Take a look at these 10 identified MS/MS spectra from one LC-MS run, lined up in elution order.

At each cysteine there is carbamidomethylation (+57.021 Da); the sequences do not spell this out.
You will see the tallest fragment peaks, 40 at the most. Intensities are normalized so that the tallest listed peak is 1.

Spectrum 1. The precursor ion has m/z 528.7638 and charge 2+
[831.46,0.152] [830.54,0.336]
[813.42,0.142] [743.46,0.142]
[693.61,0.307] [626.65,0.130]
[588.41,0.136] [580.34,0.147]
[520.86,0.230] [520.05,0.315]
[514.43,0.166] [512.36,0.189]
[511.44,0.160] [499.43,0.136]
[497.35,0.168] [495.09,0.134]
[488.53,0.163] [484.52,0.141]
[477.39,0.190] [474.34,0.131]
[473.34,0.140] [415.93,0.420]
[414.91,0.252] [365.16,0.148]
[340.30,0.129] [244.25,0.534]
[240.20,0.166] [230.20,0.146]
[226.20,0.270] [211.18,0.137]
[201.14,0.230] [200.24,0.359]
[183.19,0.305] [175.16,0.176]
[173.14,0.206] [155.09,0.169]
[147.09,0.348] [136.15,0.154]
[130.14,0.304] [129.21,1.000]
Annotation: {"147.09": "y1 +K", "244.25": "y2 +P", "473.34": "y4 +KT", "588.41": "y5 +D", "211.18": "b2 +[-17.0265]-QV", "340.30": "b3 +E", "813.42": "b7", "129.21": "y1-H2O", "226.20": "y2-H2O", "183.19": "a2", "520.05": "parent-H2O++"}
Possible identities:
* [-17.0265]-QVEEDKTPK (99%)
Matched intensity: 38% | Bonds covered: 6 of 8 | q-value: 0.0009 | Protein: Tight junction protein ZO-1-like (A0A913X555) | Order not fixed by the main ion series: Q1-V2, K6-T7

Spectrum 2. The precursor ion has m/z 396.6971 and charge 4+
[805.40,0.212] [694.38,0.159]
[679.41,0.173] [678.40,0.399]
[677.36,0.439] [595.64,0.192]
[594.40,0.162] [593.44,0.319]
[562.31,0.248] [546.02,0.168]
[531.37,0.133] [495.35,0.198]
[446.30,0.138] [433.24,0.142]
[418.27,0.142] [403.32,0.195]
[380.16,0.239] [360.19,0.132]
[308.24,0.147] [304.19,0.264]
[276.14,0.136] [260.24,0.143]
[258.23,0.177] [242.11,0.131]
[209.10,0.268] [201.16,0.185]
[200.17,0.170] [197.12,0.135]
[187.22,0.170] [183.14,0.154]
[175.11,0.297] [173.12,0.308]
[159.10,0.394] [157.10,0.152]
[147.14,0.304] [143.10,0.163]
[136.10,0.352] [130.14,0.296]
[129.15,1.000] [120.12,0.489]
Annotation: {"175.11": "y1 +R", "304.19": "y2 +E", "433.24": "y3 +E", "562.31": "y4 +E", "677.36": "y5 +D", "805.40": "y6 +K", "403.32": "y6++", "495.35": "y8++ +AL", "546.02": "y9++ +T", "595.64": "y10++ +V", "187.22": "b2 +DA", "258.23": "b3 +A", "159.10": "a2"}
Possible identities:
* DAAHVTALKDEEER (99%)
Matched intensity: 32% | Bonds covered: 11 of 13 | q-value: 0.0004 | Order not fixed by the main ion series: D1-A2, A7-L8

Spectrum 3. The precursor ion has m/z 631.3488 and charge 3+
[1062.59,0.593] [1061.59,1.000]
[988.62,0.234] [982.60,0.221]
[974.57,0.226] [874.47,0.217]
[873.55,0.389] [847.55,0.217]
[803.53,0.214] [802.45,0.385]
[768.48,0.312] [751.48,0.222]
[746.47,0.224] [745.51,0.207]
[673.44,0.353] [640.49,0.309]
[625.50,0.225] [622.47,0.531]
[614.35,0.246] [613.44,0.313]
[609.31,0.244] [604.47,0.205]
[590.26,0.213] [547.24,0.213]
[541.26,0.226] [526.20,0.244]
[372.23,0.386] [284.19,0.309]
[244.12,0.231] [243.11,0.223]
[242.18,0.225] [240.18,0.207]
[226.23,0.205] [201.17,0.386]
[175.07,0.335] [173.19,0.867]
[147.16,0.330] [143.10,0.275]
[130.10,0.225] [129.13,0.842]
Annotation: {"147.16": "y1 +K", "284.19": "y2 +H", "526.20": "y4 +LE", "640.49": "y5 +N", "768.48": "y6 +Q", "982.60": "y8 +DV", "541.26": "b5", "873.55": "b15++", "751.48": "y6-NH3", "240.18": "b2-NH3", "129.13": "y1-H2O or b2++", "625.50": "parent-H2O+++"}
Possible identities:
* KKVQGLQQDVQNLEHK (99%)
Matched intensity: 29% | Bonds covered: 7 of 15 | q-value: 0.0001 | Protein: Uncharacterized protein (A0A913XQA7) | Order not fixed by the main ion series: K1-G5, L6-Q8, D9-V10, L13-E14

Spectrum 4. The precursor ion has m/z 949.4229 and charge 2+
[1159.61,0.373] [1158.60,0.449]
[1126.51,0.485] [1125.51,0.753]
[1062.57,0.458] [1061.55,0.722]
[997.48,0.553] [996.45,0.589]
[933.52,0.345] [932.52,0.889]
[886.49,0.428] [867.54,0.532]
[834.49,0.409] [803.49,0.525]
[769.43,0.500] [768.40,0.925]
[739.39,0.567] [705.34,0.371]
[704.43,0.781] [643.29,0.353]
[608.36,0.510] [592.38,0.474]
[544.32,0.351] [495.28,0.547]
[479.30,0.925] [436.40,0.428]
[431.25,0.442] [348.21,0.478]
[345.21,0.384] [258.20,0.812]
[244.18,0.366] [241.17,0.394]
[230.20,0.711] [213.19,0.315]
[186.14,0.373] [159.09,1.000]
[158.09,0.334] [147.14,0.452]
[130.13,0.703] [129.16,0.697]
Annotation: {"147.14": "y1 +K", "348.21": "y3 +NS", "495.28": "y4 +M[+15.9949]", "608.36": "y5 +L", "768.40": "y6 +C", "867.54": "y7 +V", "996.45": "y8 +E", "1125.51": "y9 +E", "258.20": "b2 +WA", "345.21": "b3 +S", "129.16": "y1-H2O", "643.29": "b6-NH3", "230.20": "a2", "769.43": "y6 13C", "1126.51": "y9 13C"}
Possible identities:
* WASSNNLEEVCLM[+15.9949]NSK (99%)
Matched intensity: 40% | Bonds covered: 10 of 15 | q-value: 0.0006 | Protein: Uncharacterized protein (A0A913XD70) | Order not fixed by the main ion series: W1-A2, S4-L7, N14-S15

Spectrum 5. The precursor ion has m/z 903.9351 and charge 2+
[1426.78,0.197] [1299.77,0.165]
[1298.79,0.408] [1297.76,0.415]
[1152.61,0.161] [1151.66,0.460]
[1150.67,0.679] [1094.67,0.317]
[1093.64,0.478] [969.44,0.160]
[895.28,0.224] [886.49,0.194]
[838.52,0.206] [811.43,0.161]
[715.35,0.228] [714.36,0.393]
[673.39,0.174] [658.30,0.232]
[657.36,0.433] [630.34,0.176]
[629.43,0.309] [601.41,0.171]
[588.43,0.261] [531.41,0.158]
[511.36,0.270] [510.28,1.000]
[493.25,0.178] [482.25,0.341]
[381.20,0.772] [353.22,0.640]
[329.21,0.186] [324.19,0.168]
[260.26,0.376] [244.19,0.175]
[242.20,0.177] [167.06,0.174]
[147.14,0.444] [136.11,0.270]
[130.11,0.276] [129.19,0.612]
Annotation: {"147.14": "y1 +K", "260.26": "y2 +I", "531.41": "y5 +SAL", "588.43": "y6 +G", "838.52": "y8 +SY", "1093.64": "y11 +PGT", "1150.67": "y12 +G", "1297.76": "y13 +F", "1426.78": "y14 +E", "244.19": "b3 +DAG", "381.20": "b4 +H", "510.28": "b5 +E", "657.36": "b6 +F", "714.36": "b7 +G", "811.43": "b8 +P", "969.44": "b10 +GT", "129.19": "y1-H2O", "242.20": "y2-H2O", "493.25": "b5-NH3", "601.41": "b12-H2O++", "353.22": "a4", "482.25": "a5", "895.28": "parent-H2O++", "136.11": "Y immonium", "511.36": "b5 13C", "658.30": "b6 13C", "715.35": "b7 13C", "1094.67": "y11 13C", "1151.66": "y12 13C", "1298.79": "y13 13C"}
Possible identities:
* DAGHEFGPGTSYGSALIK (99%)
Matched intensity: 85% | Bonds covered: 11 of 17 | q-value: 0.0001 | Order not fixed by the main ion series: D1-G3, G9-T10, S11-Y12, S14-L16

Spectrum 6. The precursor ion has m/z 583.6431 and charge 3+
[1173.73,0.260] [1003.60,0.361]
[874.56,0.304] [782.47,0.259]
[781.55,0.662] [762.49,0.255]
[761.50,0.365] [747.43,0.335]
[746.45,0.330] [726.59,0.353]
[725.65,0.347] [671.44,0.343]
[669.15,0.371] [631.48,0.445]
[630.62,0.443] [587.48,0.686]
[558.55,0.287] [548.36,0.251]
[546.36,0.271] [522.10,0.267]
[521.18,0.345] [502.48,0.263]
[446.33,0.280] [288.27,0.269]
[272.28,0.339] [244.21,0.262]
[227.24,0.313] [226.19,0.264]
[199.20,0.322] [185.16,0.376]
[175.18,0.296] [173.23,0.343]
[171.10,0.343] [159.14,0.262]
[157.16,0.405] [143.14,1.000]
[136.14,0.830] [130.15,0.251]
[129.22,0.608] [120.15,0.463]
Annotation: {"175.18": "y1 +R", "288.27": "y2 +I", "546.36": "y4 +EE", "761.50": "y6 +SK", "874.56": "y7 +L", "1003.60": "y8 +E", "502.48": "y8++", "1173.73": "y10 +GI", "587.48": "y10++", "669.15": "y11++ +Y", "446.33": "y11+++", "171.10": "b2 +GL", "746.45": "b7", "157.16": "y1-H2O", "143.14": "a2", "548.36": "a5", "136.14": "Y immonium"}
Possible identities:
* GLQNYGIELSKEEIR (99%)
Matched intensity: 46% | Bonds covered: 9 of 14 | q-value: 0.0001 | Protein: EF-hand domain-containing protein (A0A913YI27) | Order not fixed by the main ion series: G1-L2, Q3-N4, G6-I7, S10-K11

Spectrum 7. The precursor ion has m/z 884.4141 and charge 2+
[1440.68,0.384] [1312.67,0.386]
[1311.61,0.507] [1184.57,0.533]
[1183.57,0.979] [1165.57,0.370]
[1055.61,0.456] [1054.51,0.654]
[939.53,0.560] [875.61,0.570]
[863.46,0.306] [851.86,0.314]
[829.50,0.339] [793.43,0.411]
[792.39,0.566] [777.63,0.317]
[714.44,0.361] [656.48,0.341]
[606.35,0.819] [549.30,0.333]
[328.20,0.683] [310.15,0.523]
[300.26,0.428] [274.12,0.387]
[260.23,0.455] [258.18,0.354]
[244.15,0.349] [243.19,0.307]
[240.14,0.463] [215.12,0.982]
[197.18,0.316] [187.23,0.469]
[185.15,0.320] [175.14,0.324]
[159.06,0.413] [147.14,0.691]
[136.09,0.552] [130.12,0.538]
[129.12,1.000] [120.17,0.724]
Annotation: {"147.14": "y1 +K", "260.23": "y2 +L", "549.30": "y4 +CE", "606.35": "y5 +G", "792.39": "y6 +W", "939.53": "y7 +F", "1054.51": "y8 +D", "1183.57": "y9 +E", "1311.61": "y10 +K", "656.48": "y10++", "1440.68": "y11 +E", "777.63": "y12++ +L", "215.12": "b2 +[+42.0106]-AT", "328.20": "b3 +L", "714.44": "b6 +EKE", "829.50": "b7 +D", "129.12": "y1-H2O", "197.18": "b2-H2O", "310.15": "b3-H2O", "187.23": "a2", "300.26": "a3", "875.61": "parent-H2O++", "120.17": "F immonium", "159.06": "W immonium", "1055.61": "y8 13C", "1184.57": "y9 13C", "1312.67": "y10 13C"}
Possible identities:
* [+42.0106]-ATLEKEDFWGCELK (99%)
Matched intensity: 75% | Bonds covered: 11 of 13 | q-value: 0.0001 | Protein: Nucleoplasmin-like protein ANO39 (A0A913X038) | Order not fixed by the main ion series: A1-T2, C11-E12

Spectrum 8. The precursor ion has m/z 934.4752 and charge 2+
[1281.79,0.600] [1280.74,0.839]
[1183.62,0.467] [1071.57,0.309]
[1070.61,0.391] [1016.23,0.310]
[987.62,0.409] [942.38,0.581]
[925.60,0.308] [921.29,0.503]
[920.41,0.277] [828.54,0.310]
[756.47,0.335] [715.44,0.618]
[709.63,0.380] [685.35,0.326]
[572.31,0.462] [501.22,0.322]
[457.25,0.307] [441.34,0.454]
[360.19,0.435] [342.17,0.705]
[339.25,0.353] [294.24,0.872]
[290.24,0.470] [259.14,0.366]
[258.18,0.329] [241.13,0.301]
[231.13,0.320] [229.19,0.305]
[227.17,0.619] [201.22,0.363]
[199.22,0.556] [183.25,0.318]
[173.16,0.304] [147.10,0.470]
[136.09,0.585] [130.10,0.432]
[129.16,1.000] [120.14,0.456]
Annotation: {"147.10": "y1 +K", "294.24": "y2 +F", "572.31": "y4 +YD", "756.47": "y6 +AL", "942.38": "y7 +W", "1070.61": "y8 +K", "1280.74": "y10 +PI", "259.14": "b2 +EE", "360.19": "b3 +T", "129.16": "y1-H2O", "241.13": "b2-H2O", "342.17": "b3-H2O", "231.13": "a2", "685.35": "y5 or b6", "1183.62": "y9 or b10", "925.60": "parent-H2O++", "120.14": "F immonium", "136.09": "Y immonium", "1071.57": "y8 13C", "1281.79": "y10 13C"}
Possible identities:
* EETVEPIKWALYDFK (99%)
Matched intensity: 56% | Bonds covered: 9 of 14 | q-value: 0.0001 | Protein: Neurexin-4 (A0A913WRN9) | Order not fixed by the main ion series: V4-E5, P6-I7, A10-L11, Y12-D13

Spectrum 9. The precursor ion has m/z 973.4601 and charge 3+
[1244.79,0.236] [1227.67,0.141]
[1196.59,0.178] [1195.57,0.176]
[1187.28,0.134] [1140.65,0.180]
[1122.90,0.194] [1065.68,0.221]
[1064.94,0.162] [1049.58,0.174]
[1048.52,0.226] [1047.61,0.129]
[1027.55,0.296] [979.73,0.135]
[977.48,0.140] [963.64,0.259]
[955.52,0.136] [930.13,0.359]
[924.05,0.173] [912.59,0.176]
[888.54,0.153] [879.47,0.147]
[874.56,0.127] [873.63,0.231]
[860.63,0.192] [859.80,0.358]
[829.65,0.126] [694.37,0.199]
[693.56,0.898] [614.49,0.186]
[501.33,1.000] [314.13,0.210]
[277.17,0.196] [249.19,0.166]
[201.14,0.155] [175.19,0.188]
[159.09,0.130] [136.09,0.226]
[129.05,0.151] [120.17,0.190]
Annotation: {"175.19": "y1 +R", "693.56": "y12++", "501.33": "y13+++ +D", "930.13": "y17++", "979.73": "y18++ +V", "1064.94": "y20++ +GN", "1122.90": "y21++ +D", "1187.28": "y22++ +E", "1244.79": "y23++ +D", "924.05": "b18++", "1027.55": "y19-H2O++", "201.14": "b2-H2O", "314.13": "b3-H2O", "873.63": "y16++ or b17++"}
Possible identities:
* MSLVDEDGNVISTGDPDTDRAIEEAIR (90%)
Matched intensity: 48% | Bonds covered: 10 of 26 | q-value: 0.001 | Order not fixed by the main ion series: M1-V4, G8-N9, I11-G14, P16-T18, D19-I26

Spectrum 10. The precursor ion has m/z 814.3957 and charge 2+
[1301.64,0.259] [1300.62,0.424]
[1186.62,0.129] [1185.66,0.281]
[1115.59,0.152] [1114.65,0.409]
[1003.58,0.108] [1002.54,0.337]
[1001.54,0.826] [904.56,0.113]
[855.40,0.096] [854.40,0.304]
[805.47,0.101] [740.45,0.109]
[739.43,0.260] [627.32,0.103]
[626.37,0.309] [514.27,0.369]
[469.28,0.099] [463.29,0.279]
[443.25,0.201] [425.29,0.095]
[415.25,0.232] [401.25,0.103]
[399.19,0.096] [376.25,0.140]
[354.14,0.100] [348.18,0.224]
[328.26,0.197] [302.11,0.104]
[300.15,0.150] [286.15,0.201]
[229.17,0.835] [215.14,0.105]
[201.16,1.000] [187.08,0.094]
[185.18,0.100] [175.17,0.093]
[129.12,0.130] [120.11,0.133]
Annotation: {"348.18": "y3 +SNK", "463.29": "y4 +D", "626.37": "y5 +Y", "739.43": "y6 +L", "854.40": "y7 +D", "1001.54": "y8 +F", "1114.65": "y9 +I", "1185.66": "y10 +A", "1300.62": "y11 +D", "229.17": "b2 +DL", "328.26": "b3 +V", "443.25": "b4 +D", "514.27": "b5 +A", "129.12": "y1-H2O", "425.29": "b4-H2O", "201.16": "a2", "300.15": "a3", "415.25": "a4", "805.47": "parent-H2O++", "120.11": "F immonium", "740.45": "y6 13C", "855.40": "y7 13C", "1115.59": "y9 13C", "1186.62": "y10 13C", "1301.64": "y11 13C"}
Possible identities:
* DLVDAIFDLYDSNK (99%)
Matched intensity: 80% | Bonds covered: 10 of 13 | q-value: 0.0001 | Protein: EF-hand domain-containing protein (A0A913XKH1) | Order not fixed by the main ion series: D1-L2, S12-K14

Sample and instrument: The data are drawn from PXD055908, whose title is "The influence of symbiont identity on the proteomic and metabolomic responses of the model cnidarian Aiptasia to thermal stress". Species of origin: Exaiptasia diaphana. The study asks how the identity of the dinoflagellate symbiont (native Breviolum minutum versus non-native Symbiodinium microadriaticum or Durusdinium trenchii) shapes the host proteome and metabolome response of the anemone Aiptasia to heat stress. Inoculated anemones were kept at control temperature or ramped to 32 °C, with 5 replicate jars per symbiont and temperature, and the host fraction was analysed. The sample: material: host tissue fraction (symbionts removed). Cleavage enzyme: trypsin. Mass spectrometer Orbitrap Fusion Lumos, fragmentation HCD. Fragment masses are of low resolution, good to about 0.5 m/z.